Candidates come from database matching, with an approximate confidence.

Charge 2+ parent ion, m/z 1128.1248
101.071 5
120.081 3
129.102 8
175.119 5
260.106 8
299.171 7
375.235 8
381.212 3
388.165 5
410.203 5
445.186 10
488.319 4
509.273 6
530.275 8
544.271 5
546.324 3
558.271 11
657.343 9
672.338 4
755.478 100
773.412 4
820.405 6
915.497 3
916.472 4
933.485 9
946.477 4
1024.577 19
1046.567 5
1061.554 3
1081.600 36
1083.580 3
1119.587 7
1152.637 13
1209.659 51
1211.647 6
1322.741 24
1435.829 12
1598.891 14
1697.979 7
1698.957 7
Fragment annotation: y1+ +R = 175.119, y3+ +TV = 375.235, y4+ +I = 488.319, y7+ +PGL = 755.478, y10+ +PGD = 1024.577, y11+ +G = 1081.600, y12+ +A = 1152.637, y13+ +G = 1209.659, y14+ +L = 1322.741, y15+ +L = 1435.829, y16+ +Y = 1598.891, b2+ +MQ = 260.106, b3+ +Q = 388.165, b4+ +G = 445.186, b5+ +I = 558.271, b6+ +V = 657.343, b7+ +Y = 820.405, b8+ +L = 933.485, b9+ +L = 1046.567, a5+ = 530.275, internal QGI = 299.171, imm(Q) = 101.071
First choice: MQQGIVYLLGAGPGDPGLITVR
Probability correct: 0.90
Lower-ranked matches: none
Formula: C101H167N27O29S; Monoisotopic mass: 2254.2144 Da; Mass error: +9.2 ppm; Share of listed intensity explained: 81%; Backbone bonds with an ion: 15 of 21; Species: Akkermansia muciniphila; Observed mass: 2254.235 Da; Order not fixed by the main ion series: M1-Q2, P13-D15, P16-L18, T20-V21

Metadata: The sample was taken from Akkermansia muciniphila ATCC BAA-835. Experimental condition: strain: MucT (ATCC BAA-835); material: cells; medium: basal medium; treatment: vehicle control; time: 12 h. Digestion: trypsin. Instrument: Orbitrap Exploris 480, HCD.